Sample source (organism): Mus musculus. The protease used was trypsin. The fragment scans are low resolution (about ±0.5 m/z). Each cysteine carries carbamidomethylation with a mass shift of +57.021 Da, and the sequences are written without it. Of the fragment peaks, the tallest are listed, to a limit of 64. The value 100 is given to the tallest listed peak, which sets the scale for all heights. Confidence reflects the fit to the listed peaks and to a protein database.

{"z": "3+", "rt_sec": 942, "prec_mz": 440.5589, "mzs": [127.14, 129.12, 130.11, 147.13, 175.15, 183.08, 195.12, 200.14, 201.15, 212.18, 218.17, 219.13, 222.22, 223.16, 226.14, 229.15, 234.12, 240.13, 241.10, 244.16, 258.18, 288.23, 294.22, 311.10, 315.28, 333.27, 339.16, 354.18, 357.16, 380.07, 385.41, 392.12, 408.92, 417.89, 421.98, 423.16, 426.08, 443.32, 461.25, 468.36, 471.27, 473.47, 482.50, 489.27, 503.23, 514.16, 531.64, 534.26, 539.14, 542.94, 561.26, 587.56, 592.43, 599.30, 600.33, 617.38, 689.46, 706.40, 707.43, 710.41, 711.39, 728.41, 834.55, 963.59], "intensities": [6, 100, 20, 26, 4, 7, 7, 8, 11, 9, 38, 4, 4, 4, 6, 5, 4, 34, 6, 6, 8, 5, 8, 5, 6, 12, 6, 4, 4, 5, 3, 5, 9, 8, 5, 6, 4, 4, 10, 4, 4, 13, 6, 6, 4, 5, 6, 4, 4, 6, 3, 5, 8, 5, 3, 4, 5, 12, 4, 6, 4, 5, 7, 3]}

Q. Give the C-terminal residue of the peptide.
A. K, that is, lysine.

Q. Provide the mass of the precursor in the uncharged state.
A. The calculation (m/z − 1.00728) × 3 returns 1318.655 Da.

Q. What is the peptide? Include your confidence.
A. EQVEKNMKDAK (0.99)

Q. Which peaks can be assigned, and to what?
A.
y1-H2O 129.12
y2 218.17
b2-H2O 240.13
y1 147.13
y8-H2O^2 473.47
y6 706.40
y3 333.27
y2-NH3 201.15
y4 461.25
y7-H2O^2 408.92
y5 592.43
b2 258.18
y2-H2O 200.14
y7^2 417.89
y7 834.55
b6-H2O 710.41
y8^2 482.50
b6 728.41
y6 13C 707.43
b3 357.16
y4-H2O 443.32
y8 963.59